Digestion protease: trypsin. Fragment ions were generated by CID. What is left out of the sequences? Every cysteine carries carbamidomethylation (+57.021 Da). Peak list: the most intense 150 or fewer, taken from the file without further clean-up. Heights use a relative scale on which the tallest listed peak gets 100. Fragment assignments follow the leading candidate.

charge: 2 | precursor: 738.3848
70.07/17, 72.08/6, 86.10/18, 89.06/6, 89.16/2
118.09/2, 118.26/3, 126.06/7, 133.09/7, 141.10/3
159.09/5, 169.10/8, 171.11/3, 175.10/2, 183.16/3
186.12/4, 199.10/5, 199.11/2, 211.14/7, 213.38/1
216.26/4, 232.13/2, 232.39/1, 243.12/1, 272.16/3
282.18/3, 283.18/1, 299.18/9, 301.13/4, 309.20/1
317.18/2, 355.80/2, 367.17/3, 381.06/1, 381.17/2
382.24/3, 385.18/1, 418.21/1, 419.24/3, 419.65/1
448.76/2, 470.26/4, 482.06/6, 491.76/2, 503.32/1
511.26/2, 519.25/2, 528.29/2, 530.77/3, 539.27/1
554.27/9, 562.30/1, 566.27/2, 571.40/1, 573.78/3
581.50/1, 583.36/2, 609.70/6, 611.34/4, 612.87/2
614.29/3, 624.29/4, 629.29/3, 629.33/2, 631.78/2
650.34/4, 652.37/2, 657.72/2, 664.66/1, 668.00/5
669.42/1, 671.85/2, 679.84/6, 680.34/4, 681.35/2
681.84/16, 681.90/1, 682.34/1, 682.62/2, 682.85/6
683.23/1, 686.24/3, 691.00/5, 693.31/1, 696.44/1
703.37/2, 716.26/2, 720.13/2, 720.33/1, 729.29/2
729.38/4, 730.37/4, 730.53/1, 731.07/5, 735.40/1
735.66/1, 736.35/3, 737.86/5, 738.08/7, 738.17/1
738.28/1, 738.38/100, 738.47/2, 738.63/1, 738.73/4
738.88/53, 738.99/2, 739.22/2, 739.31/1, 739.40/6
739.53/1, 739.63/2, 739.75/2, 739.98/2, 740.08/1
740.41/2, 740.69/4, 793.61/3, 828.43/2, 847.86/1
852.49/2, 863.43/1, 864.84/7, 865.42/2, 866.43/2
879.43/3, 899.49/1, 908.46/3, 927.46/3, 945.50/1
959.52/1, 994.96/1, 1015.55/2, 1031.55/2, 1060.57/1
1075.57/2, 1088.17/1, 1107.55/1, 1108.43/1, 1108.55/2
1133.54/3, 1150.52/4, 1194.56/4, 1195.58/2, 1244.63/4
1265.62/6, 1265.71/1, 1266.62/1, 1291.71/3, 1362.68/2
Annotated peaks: none made
Suggested sequence: no reliable match
Precursor neutral mass: 1474.755 Da